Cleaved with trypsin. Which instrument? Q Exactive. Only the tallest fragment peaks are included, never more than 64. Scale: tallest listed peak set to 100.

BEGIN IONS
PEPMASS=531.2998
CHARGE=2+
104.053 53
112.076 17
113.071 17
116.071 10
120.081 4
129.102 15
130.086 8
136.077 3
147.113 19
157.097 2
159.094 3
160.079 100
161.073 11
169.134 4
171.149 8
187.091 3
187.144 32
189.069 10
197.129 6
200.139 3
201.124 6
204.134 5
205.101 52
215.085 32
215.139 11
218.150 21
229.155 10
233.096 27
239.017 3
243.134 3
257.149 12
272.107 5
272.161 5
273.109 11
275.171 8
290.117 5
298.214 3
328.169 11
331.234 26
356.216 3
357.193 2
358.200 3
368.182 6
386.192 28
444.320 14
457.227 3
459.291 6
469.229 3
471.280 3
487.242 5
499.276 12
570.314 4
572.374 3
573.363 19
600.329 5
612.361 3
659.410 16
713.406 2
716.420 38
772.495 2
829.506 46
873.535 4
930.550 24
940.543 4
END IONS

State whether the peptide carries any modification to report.
Yes, the peptide is modified: methylation on E4.

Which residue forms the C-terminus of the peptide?
K, that is, lysine.

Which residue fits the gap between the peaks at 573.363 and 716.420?
The distance between the peaks is 143.057, which fits the residue mass of glutamate (E) with methylation, 143.058.

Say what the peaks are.
y1 +K (147.113), y2 +A (218.150), y3 +L (331.234), y4 +I (444.320), y5 +E (573.363), y6 +E[+14.0157] (716.420), y7 +L (829.506), y8 +T (930.550), b2 +MT (233.096), y1-H2O (129.102), y1-NH3 (130.086), y2-H2O (200.139), y2-NH3 (201.124), b2-H2O (215.085), b3-H2O (328.169), a2 (205.101), internal TL-CO (187.144), internal TL-H2O (197.129), internal TL (215.139), internal LE[+14.0157]-CO (229.155), internal EI (243.134), internal LE[+14.0157] (257.149), internal E[+14.0157]E (273.109), internal ILA (298.214), internal EIL (356.216), internal TLE[+14.0157] (358.200), internal LE[+14.0157]E-H2O (368.182), internal LE[+14.0157]E (386.192), internal TLE[+14.0157]E (487.242), internal LE[+14.0157]EI (499.276), immonium M (104.053)

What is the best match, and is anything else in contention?
MTLE[+14.0157]EILAK, 90%

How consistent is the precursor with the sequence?
Calc. m/z 531.2992, error +1.1 ppm.

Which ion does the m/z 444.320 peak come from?
The ion observed at m/z 444.320 is y4. It represents the last 4 residues (ILAK), charge 1+.

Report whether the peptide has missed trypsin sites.
No missed cleavages.

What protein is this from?
NADH dehydrogenase (ahpF, P42974), residues 185 to 193.